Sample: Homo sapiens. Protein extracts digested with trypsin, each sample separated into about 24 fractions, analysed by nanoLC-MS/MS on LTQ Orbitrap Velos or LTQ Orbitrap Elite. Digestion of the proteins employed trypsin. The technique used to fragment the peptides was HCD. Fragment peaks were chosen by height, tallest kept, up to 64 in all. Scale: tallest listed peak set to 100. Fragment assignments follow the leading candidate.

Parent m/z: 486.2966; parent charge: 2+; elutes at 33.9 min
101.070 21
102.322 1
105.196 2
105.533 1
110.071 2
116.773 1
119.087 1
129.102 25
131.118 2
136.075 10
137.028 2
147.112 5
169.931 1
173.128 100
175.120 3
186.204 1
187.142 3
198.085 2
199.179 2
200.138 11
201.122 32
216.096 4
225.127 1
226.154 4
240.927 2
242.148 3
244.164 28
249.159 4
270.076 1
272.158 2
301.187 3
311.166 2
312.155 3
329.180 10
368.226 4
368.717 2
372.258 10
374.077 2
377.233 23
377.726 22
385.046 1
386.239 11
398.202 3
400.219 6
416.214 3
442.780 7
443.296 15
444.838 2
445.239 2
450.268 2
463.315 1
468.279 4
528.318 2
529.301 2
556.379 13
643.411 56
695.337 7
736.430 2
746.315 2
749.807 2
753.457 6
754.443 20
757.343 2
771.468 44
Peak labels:
  101.070 imm. Q
  129.102 y1-H2O
  147.112 y1
  173.128 a2
  198.085 QS-H2O internal
  200.138 AK internal
  201.122 b2
  216.096 QS internal
  226.154 y2-H2O
  242.148 LQ internal
  244.164 y2
  272.158 SLA internal
  301.187 a3
  311.166 b3-H2O
  312.155 b3-NH3
  329.180 b3
  372.258 y3
  377.233 y7-H2O++
  377.726 y7-NH3++
  386.239 y7++
  398.202 b4-H2O
  400.219 QSLA internal
  416.214 b4
  442.780 y8++
  443.296 y4
  529.301 b5
  556.379 y5
  643.411 y6
  753.457 y7-H2O
  754.443 y7-NH3
  771.468 y7
Matches: {"SLQSLAKPK": "99%"}
Theoretical neutral mass: 970.5811 Da
Bonds covered: 8 of 8
From protein: Alpha-N-acetylgalactosaminide alpha-2,6-sialyltransferase 1 (ST6GALNAC1, Q9NSC7)
Measured neutral mass: 970.579 Da
Order not fixed by the main ion series: none